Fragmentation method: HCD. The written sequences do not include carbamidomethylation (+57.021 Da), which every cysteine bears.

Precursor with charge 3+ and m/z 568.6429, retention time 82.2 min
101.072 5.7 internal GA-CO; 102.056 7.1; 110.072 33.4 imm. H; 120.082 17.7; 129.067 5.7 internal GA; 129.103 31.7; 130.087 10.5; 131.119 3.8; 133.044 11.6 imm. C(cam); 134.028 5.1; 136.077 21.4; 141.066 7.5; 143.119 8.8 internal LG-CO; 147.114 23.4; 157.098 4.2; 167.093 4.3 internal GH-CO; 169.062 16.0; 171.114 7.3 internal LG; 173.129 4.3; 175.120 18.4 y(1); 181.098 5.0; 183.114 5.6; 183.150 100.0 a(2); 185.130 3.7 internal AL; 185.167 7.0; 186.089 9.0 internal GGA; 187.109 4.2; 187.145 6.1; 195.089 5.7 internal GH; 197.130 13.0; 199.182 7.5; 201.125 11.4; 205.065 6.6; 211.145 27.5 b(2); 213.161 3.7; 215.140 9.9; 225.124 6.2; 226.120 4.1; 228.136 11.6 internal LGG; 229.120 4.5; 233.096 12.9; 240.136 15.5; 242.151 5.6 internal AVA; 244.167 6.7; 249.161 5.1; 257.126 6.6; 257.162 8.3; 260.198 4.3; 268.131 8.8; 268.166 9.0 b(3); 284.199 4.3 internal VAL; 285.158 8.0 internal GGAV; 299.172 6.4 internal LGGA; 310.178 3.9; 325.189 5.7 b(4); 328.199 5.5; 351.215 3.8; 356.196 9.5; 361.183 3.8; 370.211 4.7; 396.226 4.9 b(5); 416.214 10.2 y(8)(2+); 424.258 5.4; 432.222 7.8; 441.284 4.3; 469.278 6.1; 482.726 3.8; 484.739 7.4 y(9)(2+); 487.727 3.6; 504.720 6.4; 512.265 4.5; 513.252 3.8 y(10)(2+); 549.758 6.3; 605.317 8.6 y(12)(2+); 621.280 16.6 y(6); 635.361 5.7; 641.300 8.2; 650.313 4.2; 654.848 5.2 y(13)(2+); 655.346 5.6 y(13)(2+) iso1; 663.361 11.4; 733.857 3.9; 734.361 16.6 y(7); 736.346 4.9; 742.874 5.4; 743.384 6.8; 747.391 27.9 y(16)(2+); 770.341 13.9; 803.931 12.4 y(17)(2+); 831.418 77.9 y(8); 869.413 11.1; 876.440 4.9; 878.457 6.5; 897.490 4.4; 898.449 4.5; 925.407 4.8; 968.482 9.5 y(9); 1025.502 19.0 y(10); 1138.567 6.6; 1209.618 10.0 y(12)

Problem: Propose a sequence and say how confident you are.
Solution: PLGGAVALGHPLGCTGAR
P(correct): 99%

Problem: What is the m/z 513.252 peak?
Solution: The ion y(10)(2+) gives the peak at m/z 513.252; it corresponds to the last 10 residues (GHPLGCTGAR), charge 2+.

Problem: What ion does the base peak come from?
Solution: m/z: 183.150 | Ion: a(2) | Description: the first 2 residues (PL), charge 1+, minus CO

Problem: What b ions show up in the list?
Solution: b2, b3, b4 and b5.

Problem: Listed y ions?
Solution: y1, y6, y7, y8, y9, y10, y12, y13, y16 and y17.